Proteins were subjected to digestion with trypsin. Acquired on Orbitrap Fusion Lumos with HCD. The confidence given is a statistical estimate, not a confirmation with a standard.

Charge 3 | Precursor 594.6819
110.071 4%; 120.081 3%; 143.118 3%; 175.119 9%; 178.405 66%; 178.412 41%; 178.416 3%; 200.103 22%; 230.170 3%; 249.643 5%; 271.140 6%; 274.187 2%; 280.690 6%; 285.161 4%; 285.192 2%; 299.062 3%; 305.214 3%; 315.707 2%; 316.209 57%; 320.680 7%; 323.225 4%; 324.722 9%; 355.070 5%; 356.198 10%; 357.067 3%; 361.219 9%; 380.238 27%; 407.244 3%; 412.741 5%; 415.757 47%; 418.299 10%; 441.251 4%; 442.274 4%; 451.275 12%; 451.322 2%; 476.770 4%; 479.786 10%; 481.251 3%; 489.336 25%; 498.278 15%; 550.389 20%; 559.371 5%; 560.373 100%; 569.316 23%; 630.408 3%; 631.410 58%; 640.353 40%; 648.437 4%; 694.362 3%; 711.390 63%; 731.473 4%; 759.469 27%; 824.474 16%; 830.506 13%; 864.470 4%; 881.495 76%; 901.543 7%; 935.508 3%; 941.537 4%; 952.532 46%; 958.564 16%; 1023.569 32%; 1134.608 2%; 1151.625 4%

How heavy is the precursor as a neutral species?
1781.024 Da. Working: subtract the proton mass 1.00728 from the m/z, then multiply by 3.

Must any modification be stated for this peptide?
Yes, this peptide carries a TMTpro tag on the N-terminus.

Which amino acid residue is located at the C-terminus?
R = arginine.

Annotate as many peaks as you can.
| m/z | ion |
|---|---|
| 175.12 | y1 |
| 274.19 | y2 |
| 361.22 | y3 |
| 498.28 | y4 |
| 249.64 | y4 2+ |
| 569.32 | y5 |
| 285.16 | y5 2+ |
| 640.35 | y6 |
| 320.68 | y6 2+ |
| 711.39 | y7 |
| 356.20 | y7 2+ |
| 824.47 | y8 |
| 412.74 | y8 2+ |
| 881.50 | y9 |
| 441.25 | y9 2+ |
| 952.53 | y10 |
| 476.77 | y10 2+ |
| 1023.57 | y11 |
| 1151.63 | y12 |
| 418.30 | b1 |
| 489.34 | b2 |
| 560.37 | b3 |
| 631.41 | b4 |
| 759.47 | b5 |
| 830.51 | b6 |
| 901.54 | b7 |
| 958.56 | b8 |
| 481.25 | y4-NH3 |
| 694.36 | y7-NH3 |
| 864.47 | y9-NH3 |
| 935.51 | y10-NH3 |
| 1134.61 | y12-NH3 |
| 941.54 | b8-NH3 |
| 731.47 | a5 |
| 200.10 | int(AQ) |
| 271.14 | int(AAQ) |
| 110.07 | imm(H) |
| 305.21 | intact tag |

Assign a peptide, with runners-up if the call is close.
{"[+304.2071]-LAAAQAAGLAAAHSVR": 0.99}

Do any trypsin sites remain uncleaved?
No.

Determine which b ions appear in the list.
b1, b2, b3, b4, b5, b6, b7 and b8.

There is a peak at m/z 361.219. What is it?
m/z 361.219 represents y3, namely the last 3 residues (SVR), charge 1+.

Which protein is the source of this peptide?
Biogenesis of lysosome-related organelles complex 1 subunit 3 (BLOC1S3, Q6QNY0), residues 146 to 161.